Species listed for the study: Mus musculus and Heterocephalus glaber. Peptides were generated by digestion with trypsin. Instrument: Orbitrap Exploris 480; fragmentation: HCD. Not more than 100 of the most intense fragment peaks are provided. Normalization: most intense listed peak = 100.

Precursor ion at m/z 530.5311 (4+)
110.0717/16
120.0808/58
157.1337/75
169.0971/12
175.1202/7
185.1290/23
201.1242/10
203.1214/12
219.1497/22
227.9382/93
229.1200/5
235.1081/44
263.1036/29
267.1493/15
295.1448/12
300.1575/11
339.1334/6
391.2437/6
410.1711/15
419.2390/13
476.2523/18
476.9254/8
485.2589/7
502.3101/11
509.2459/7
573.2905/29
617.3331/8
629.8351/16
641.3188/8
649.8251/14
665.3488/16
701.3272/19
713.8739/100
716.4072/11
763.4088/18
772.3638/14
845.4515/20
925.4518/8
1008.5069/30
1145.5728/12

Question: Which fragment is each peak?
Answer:
110.0717: imm. H
120.0808: imm. F
157.1337: a2
169.0971: int PA
185.1290: b2
201.1242: int LD-28
229.1200: int LD
235.1081: int DF-28
263.1036: int DF
267.1493: int FF-28
295.1448: int FF
300.1575: b3
410.1711: int DFF
419.2390: int PALH
476.2523: y12^3
502.3101: y4
573.2905: y9^2
617.3331: y5
629.8351: y10^2
665.3488: y11^2
713.8739: y12^2
716.4072: y6
763.4088: y13^2
845.4515: y7
1008.5069: y8
1145.5728: y9

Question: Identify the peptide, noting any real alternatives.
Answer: ALDFFVPALHYEVDAQRK (very high, 99%)

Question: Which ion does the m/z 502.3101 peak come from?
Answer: The m/z 502.3101 peak is y4, meaning the last 4 residues (AQRK), charge 1+.

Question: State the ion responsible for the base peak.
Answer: The ion at m/z 713.8739 is y12^2, corresponding to the last 12 residues (PALHYEVDAQRK), charge 2+.

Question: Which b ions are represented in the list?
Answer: b2 and b3.